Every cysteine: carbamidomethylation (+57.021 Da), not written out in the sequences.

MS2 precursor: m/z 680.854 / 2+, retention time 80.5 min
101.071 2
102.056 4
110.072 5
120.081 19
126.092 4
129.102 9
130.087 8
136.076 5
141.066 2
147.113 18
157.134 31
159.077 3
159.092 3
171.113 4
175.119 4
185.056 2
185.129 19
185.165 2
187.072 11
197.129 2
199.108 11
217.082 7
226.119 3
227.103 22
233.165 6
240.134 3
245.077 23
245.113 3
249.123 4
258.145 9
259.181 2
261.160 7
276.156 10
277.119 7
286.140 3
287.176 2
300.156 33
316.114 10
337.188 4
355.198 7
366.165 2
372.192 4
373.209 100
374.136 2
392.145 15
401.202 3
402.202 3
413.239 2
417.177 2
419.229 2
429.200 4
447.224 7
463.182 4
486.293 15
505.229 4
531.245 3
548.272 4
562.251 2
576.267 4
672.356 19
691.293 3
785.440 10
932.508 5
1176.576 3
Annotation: E immonium at 102.056, F immonium at 120.081, y(1)-H2O at 129.102, y(1)-NH3 at 130.087, y(1) at 147.113, a(2) at 157.134, AD-CO internal at 159.077, LG internal at 171.113, b(2) at 185.129, AD internal at 187.072, PE-CO internal at 199.108, DE-CO internal at 217.082, PE internal at 227.103, FL-CO internal at 233.165, DE internal at 245.077, EF-CO internal at 249.123, y(2)-H2O at 258.145, FL internal at 261.160, y(2) at 276.156, EF internal at 277.119, b(3) at 300.156, ADE internal at 316.114, y(3)-H2O at 355.198, y(3) at 373.209, DEF-H2O internal at 374.136, DEF internal at 392.145, a(4) at 401.202, LGEI internal at 413.239, b(4) at 429.200, EFLG internal at 447.224, ADEF internal at 463.182, y(4) at 486.293, DEFL internal at 505.229, a(5) at 548.272, b(5) at 576.267, y(6) at 672.356, y(7) at 785.440, y(8) at 932.508, y(10) at 1176.576
Best candidate: LADEFLGEIPEK, probability 0.99
Elemental formula: C62H97N13O21; Calculated monoisotopic mass: 1359.6922 Da; Explained intensity: 87%; Cleavages seen: 9 of 11; Observed mass: 1359.693 Da

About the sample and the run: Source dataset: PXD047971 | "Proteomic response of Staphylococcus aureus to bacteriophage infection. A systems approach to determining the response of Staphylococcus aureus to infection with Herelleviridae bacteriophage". Material from Staphylococcus aureus was analysed. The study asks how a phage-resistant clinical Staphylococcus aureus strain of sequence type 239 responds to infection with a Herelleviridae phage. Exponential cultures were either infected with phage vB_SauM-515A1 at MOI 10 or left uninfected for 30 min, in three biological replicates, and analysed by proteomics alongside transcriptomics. Experimental condition: strain: SA191REV (sequence type 239); material: cells; medium: LB. Proteins were digested with trypsin. Mass spectrometer: Q Exactive HF.